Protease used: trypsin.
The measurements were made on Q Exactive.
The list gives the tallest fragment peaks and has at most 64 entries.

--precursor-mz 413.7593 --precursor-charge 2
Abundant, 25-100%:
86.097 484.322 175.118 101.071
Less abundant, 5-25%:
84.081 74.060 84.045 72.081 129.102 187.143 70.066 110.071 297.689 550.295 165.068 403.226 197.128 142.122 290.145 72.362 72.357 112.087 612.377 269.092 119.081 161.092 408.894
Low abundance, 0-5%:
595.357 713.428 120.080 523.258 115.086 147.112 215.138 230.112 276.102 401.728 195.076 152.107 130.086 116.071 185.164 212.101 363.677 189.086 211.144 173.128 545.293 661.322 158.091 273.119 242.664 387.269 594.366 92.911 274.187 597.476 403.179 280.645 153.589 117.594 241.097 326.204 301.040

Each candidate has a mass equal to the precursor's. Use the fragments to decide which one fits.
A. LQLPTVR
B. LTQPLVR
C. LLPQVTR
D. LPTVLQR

B, i.e. LTQPLVR. How many b and y ions match? 3 for A, 8 for B, 2 for C and 3 for D.

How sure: 99%
Fragment annotation:
immonium P 70.066
immonium V 72.081
immonium T 74.060
immonium Q-NH3 84.045
immonium L/I 86.097
immonium Q 101.071
immonium R-NH3 112.087
y1-NH3 158.091
y1 175.118
a2 187.143
b2-H2O 197.128
internal PL 211.144
internal TQ-H2O 212.101
b2 215.138
internal TQ 230.112
y4++ 242.664
y2 274.187
y3 387.269
y4 484.322
y5-NH3 595.357
y5 612.377
y6 713.428